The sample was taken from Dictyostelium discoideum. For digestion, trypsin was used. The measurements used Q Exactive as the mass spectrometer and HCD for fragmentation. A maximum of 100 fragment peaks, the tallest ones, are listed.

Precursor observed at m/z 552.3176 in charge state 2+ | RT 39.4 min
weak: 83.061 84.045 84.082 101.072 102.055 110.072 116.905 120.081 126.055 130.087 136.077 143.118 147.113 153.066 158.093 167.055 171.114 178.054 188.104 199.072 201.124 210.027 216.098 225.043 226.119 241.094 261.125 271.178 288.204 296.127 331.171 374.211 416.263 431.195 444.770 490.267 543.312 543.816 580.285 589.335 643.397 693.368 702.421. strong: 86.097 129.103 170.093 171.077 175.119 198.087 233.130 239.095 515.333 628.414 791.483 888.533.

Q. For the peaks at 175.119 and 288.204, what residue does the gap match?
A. The spacing of 113.085 matches leucine or isoleucine (L/I), whose residue mass is 113.084.

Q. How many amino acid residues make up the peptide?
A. Length: 9 residues.

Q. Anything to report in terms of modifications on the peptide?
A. No, nothing to report.

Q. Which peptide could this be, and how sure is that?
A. QSPYLVQLR
Confidence: 99%

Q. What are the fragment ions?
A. 84.045 [imm Q-NH3], 86.097 [imm L/I], 101.072 [a1], 136.077 [imm Y], 158.093 [y1-NH3], 175.119 [y1], 188.104 [a2], 198.087 [b2-H2O], 199.072 [b2-NH3], 216.098 [b2], 233.130 [int PY-CO], 261.125 [int PY], 271.178 [y2-NH3], 288.204 [y2], 296.127 [b3-NH3], 374.211 [int PYL], 416.263 [y3], 444.770 [y7^2+], 515.333 [y4], 543.312 [prec-H2O^2+], 543.816 [prec-H2O^2+ isotope], 628.414 [y5], 791.483 [y6], 888.533 [y7]

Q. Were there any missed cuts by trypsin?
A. None were missed.

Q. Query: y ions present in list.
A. y1, y2, y3, y4, y5, y6 and y7.